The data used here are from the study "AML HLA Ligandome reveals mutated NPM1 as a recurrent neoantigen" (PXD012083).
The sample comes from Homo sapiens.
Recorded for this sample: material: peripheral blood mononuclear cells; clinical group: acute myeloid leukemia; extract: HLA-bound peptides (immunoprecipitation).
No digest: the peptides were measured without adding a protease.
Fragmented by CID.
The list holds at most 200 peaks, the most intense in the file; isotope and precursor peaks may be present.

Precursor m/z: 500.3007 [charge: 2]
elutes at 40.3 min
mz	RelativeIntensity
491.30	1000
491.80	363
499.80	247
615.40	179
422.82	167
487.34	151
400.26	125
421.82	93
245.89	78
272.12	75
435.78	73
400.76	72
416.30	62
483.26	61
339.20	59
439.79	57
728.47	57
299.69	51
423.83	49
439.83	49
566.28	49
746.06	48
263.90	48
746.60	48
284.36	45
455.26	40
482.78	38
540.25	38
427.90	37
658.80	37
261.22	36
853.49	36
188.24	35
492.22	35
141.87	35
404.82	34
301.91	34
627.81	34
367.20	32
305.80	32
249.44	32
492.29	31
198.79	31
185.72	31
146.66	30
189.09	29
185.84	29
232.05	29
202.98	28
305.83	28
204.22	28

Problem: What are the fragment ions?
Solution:
y(3) +IRK: 416.30
y(4) +A: 487.34
y(5) +Q: 615.40
y(6) +L: 728.47
y(7)²⁺ +A: 400.26
y(8)²⁺ +A: 435.78
b(3) +EAA: 272.12
b(8): 853.49
y(5)-NH3²⁺: 299.69
b(4)-H2O: 367.20
b(6)-H2O: 566.28
precursor-H2O²⁺: 491.30
y(7)²⁺ isotope: 400.76
precursor-H2O²⁺ isotope: 491.80

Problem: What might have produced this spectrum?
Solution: EAALQAIRK 0.99

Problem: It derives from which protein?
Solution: Transitional endoplasmic reticulum ATPase (VCP, P55072), residues 417 to 425.

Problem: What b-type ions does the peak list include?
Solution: b3 and b8.

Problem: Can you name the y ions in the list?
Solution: y3, y4, y5, y6, y7 and y8.